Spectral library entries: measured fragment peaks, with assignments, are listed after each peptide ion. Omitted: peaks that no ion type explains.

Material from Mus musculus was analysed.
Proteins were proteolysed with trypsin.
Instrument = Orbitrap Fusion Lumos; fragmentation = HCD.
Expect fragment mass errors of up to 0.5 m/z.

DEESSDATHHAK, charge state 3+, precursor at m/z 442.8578
```
m/z: 110.2 Int.: 0.257 <imm. H>
m/z: 129.1 Int.: 0.326 <y1-H2O>
m/z: 147.2 Int.: 0.228 <y1>
m/z: 217.2 Int.: 0.722 <a2>
m/z: 245.2 Int.: 0.491 <b2>
m/z: 355.4 Int.: 0.221 <y3>
m/z: 374.2 Int.: 0.288 <b3>
m/z: 390.5 Int.: 0.165 <y7++>
m/z: 433.8 Int.: 1.000 <y8++>
m/z: 437.2 Int.: 0.827 <precursor-H2O+++>
m/z: 477.4 Int.: 0.840 <y9++>
m/z: 541.8 Int.: 0.903 <y10++>
```
Probability: 0.99

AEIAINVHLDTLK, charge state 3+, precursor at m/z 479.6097
```
m/z: 110.2 Int.: 0.077 <imm. H>
m/z: 147.2 Int.: 0.100 <y1>
m/z: 173.2 Int.: 0.457 <a2>
m/z: 201.3 Int.: 0.466 <b2>
m/z: 314.3 Int.: 0.097 <b3>
m/z: 361.4 Int.: 0.074 <y3>
m/z: 413.3 Int.: 0.142 <y7++ or y11+++>
m/z: 458.4 Int.: 0.057 <y4-H2O>
m/z: 470.5 Int.: 0.261 <y8++ or a5>
m/z: 473.9 Int.: 0.107 <precursor-H2O+++>
m/z: 527.1 Int.: 0.413 <y9++>
m/z: 562.7 Int.: 0.863 <y10++>
m/z: 589.4 Int.: 0.093 <y5 or b11++>
m/z: 619.3 Int.: 1.000 <y11++>
m/z: 726.7 Int.: 0.278 <y6>
```
Probability: 0.99

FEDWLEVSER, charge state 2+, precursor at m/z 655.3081
```
m/z: 159.2 Int.: 0.182 <imm. W>
m/z: 249.2 Int.: 0.518 <a2>
m/z: 277.2 Int.: 0.344 <b2>
m/z: 391.2 Int.: 0.316 <y3>
m/z: 392.3 Int.: 0.407 <b3>
m/z: 472.3 Int.: 0.135 <y4-H2O>
m/z: 490.3 Int.: 0.197 <y4>
m/z: 550.3 Int.: 0.240 <a4>
m/z: 560.3 Int.: 0.190 <b4-H2O>
m/z: 578.3 Int.: 0.202 <b4>
m/z: 619.3 Int.: 1.000 <y5>
m/z: 620.4 Int.: 0.134 <y5 13C>
m/z: 646.2 Int.: 0.540 <precursor-H2O++>
m/z: 732.6 Int.: 0.926 <y6>
m/z: 1033.5 Int.: 0.120 <y8>
```
Probability: 0.99